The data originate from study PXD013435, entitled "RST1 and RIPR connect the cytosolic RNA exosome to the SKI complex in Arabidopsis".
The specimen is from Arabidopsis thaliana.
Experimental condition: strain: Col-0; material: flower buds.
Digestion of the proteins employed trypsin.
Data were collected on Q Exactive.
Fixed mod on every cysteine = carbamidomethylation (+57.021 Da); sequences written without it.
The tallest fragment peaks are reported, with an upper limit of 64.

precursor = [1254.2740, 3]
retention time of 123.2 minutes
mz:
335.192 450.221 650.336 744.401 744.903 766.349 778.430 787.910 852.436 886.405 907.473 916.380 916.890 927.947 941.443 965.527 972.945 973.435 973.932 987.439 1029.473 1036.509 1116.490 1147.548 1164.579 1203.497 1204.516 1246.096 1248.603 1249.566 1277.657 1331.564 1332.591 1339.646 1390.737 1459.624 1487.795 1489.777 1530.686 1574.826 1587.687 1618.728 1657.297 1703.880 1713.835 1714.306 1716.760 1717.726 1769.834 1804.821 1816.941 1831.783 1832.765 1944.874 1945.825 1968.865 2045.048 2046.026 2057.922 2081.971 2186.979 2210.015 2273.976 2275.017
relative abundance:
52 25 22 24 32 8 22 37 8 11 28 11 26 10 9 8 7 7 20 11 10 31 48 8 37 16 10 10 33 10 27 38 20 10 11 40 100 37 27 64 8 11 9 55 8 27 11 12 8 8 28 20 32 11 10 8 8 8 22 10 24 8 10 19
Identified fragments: 335.192 (y3); 450.221 (y4); 650.336 (y6); 778.430 (y7); 907.473 (y8); 1036.509 (y9); 1164.579 (y10); 1277.657 (y11); 1390.737 (y12); 1487.795 (y13); 744.401 (y13++); 1574.826 (y14); 787.910 (y14++); 1703.880 (y15); 852.436 (y15++); 1816.941 (y16); 965.527 (y17++); 2045.048 (y18); 886.405 (b8); 987.439 (b9); 1116.490 (b10); 1331.564 (b12); 1459.624 (b13); 1530.686 (b14); 1587.687 (b15); 1716.760 (b16); 1831.783 (b17); 916.380 (b17++); 1944.874 (b18); 972.945 (b18++); 2057.922 (b19); 1029.473 (b19++); 2186.979 (b20); 2273.976 (b21); 1713.835 (b31++); 1147.548 (y10-NH3); 1248.603 (parent-NH3+++); 744.903 (y13++ isotope)
Best candidate: SAADQQRETESQQAGEDLLESPLLQEEKSIDSTK [99%]
Mods: none | Calculated mass: 3759.7923 Da | Share of listed intensity explained: 73% | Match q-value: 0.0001 | Precursor neutral mass: 3759.800 Da | Order not shown by the fragments: S1-E8, S11-Q12, S29-I30, S32-K34